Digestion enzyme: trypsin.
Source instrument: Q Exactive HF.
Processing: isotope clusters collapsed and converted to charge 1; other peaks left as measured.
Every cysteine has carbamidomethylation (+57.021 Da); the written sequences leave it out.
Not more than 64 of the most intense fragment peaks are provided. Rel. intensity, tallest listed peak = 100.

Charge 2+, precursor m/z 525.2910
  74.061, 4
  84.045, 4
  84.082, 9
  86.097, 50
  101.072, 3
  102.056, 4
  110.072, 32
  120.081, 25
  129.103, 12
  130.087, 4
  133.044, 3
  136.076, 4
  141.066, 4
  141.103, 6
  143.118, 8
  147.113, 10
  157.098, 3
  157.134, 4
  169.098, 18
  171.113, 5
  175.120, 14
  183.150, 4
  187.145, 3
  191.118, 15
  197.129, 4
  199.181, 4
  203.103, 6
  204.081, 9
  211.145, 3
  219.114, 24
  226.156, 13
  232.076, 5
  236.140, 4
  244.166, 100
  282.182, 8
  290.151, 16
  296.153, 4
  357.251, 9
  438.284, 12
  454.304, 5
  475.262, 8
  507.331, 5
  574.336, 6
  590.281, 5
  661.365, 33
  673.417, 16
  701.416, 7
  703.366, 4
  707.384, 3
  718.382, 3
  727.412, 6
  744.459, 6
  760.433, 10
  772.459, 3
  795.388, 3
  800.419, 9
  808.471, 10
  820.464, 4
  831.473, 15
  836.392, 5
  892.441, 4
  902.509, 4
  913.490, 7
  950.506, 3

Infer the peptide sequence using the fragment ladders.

The neutral mass of the precursor (m/z 525.2910, 2+) is 1048.567 Da.

y ions read from the C-terminal end; the starting point is water plus a proton (19.018):
y1 175.120: +156.102 = R
y 475.262: +300.142 = a gap that fits H + Y, or N + W (order open)
y 574.336: +99.074 = V
y 661.365: +87.029 = S
y 760.433: +99.068 = V
y 831.473: +71.040 = A
y 902.509: +71.036 = A
Remaining mass between the last y ion and MH+: 147.07 = F

From the N-terminus, the b series, with one proton (1.007) as its origin:
b2 219.114: +218.107 = a gap that fits A + F (order open)
b3 290.151: +71.037 = A

Reading, N- to C-terminus: FAAVSV{300.142}R (unresolved stretches are given as masses).

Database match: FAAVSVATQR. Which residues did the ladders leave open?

Gap 300.142 -> ATQ (300.143)
Its calculated mass is 1048.567 Da, and the precursor gives 1048.567.

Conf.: secure
Interpreted peaks: 74.061 is immonium T | 84.045 is immonium Q-NH3 | 101.072 is immonium Q | 120.081 is immonium F | 175.120 is y1+ | 191.118 is a2+ | 219.114 is b2+ | 290.151 is b3+ | 475.262 is y4+ | 574.336 is y5+ | 661.365 is y6+ | 760.433 is y7+ | 831.473 is y8+ | 902.509 is y9+